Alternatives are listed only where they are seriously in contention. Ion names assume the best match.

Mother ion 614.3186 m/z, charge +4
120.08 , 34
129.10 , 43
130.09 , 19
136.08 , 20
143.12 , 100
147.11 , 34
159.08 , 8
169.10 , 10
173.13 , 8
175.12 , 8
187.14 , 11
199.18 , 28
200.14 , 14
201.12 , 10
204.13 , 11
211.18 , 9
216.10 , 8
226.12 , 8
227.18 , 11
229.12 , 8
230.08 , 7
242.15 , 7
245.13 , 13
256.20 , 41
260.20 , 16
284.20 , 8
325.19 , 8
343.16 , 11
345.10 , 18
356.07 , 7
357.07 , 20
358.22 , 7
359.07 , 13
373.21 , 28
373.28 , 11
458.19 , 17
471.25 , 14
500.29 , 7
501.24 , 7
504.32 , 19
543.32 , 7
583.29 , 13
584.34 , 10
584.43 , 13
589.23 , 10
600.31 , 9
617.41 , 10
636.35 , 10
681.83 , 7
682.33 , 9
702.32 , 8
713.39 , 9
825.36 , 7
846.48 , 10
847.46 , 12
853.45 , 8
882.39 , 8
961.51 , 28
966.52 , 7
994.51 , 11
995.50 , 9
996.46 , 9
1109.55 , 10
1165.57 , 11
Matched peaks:
m/z 147.11: y(1)
m/z 229.12: b(2)
m/z 636.35: b(6)
m/z 583.29: b(11)²⁺
m/z 995.50: b(18)²⁺
m/z 129.10: y(1)-H2O
m/z 130.09: y(1)-NH3
m/z 201.12: a(2)
m/z 120.08: immonium F
Peptide: [Acetyl]-SVVPPNRSQTGWPRGVTQFGNK (prob. 30%)
Precursor neutral mass: 2453.245 Da

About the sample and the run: Digestion: trypsin. Instrument = Q Exactive HF; fragmentation = HCD.